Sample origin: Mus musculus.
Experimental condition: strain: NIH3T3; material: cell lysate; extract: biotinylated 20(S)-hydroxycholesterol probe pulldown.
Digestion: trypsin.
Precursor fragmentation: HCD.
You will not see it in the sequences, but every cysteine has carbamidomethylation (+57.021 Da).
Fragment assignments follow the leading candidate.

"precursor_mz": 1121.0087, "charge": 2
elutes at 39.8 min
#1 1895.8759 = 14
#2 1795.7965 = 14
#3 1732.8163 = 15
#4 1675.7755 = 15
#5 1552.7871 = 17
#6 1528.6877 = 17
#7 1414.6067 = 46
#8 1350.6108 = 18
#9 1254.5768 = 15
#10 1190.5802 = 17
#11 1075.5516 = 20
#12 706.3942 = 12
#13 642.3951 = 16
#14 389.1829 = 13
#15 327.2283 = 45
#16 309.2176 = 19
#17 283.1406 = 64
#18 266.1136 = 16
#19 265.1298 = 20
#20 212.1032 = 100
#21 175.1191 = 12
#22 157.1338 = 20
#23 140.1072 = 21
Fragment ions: 175.1191 [y1], 706.3942 [y6], 1254.5768 [y11], 1414.6067 [y12], 1795.7965 [y16], 212.1032 [b2], 283.1406 [b3], 642.3951 [y6-CH4SO], 1075.5516 [y10-CH4SO], 1190.5802 [y11-CH4SO], 1350.6108 [y12-CH4SO], 265.1298 [b3-H2O], 266.1136 [b3-NH3], 389.1829 [int(PAYG)]
Sequence: NPAYGPNICDGNFDTVAM[Oxidation]LR - 90%
PTMs: oxidation on M18; Molecular formula: C95H145N27O32S2; Calculated mass: 2239.9990 Da; Precursor mass error: +1.7 ppm; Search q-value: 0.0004